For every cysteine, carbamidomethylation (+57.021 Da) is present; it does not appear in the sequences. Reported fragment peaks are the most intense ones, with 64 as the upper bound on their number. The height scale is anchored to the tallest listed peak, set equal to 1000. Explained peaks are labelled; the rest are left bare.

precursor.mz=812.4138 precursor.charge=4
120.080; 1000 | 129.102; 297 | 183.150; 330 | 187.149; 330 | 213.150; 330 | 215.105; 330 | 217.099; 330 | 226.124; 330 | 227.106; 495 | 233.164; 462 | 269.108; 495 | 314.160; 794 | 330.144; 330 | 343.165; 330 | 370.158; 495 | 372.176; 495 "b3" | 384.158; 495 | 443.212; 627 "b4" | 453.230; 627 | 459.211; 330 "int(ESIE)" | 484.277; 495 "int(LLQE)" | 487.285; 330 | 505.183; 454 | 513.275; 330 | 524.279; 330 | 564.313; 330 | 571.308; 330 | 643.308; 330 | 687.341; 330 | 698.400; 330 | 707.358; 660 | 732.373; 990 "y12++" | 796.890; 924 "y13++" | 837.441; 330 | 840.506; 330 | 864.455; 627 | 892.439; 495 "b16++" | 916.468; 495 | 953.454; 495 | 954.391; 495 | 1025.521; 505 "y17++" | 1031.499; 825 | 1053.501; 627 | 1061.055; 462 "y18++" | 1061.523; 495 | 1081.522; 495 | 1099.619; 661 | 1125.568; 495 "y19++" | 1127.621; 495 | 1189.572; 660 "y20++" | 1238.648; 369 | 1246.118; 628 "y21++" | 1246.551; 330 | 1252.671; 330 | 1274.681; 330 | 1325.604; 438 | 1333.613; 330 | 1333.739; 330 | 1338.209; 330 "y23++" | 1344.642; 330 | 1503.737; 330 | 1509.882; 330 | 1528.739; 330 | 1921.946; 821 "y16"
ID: (ac)-SIEAEALLQEAKESIEAAQNYRSELQQR 90%
Formula: C137H224N40O51; Calculated monoisotopic mass: 3245.6164 Da; Intensity explained: 28%; Measured neutral mass: 3245.626 Da; Order taken from the database: S1-E3, A6-L7, E13-I15, A17-R28

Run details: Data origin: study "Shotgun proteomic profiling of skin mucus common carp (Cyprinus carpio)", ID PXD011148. Taxonomy: Cyprinus carpio. The proteins underwent trypsin digestion. Recorded on TripleTOF 5600.